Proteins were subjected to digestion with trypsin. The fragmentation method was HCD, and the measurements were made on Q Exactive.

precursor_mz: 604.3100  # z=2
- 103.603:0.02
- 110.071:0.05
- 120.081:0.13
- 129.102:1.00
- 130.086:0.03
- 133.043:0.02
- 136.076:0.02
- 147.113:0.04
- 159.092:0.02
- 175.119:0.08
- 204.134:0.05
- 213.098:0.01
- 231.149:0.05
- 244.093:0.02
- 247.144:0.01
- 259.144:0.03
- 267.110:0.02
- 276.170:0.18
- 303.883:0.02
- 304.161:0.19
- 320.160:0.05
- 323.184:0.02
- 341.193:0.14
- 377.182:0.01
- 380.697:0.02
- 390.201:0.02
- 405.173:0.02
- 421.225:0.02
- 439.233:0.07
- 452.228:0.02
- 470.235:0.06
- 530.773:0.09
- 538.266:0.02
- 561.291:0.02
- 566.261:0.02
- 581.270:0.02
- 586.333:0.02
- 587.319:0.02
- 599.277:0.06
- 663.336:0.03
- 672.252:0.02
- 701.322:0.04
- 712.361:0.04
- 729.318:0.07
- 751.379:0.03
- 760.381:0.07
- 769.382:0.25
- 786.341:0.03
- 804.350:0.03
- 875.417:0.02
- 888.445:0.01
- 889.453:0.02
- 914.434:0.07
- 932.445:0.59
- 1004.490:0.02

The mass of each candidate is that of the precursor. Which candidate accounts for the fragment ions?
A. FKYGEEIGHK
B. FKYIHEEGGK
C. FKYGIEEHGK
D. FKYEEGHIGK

C, FKYGIEEHGK.

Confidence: 99%
Ions assigned:
m/z 147.113: y1
m/z 204.134: y2
m/z 341.193: y3
m/z 470.235: y4
m/z 599.277: y5
m/z 712.361: y6
m/z 769.382: y7
m/z 932.445: y8
m/z 530.773: y9++
m/z 276.170: b2
m/z 439.233: b3
m/z 1004.490: b8
m/z 129.102: y1-H2O
m/z 130.086: y1-NH3
m/z 323.184: y3-H2O
m/z 452.228: y4-H2O
m/z 581.270: y5-H2O
m/z 751.379: y7-H2O
m/z 914.434: y8-H2O
m/z 259.144: b2-NH3
m/z 421.225: b3-H2O
m/z 267.110: internal EH
m/z 110.071: imm. H
m/z 120.081: imm. F
m/z 136.076: imm. Y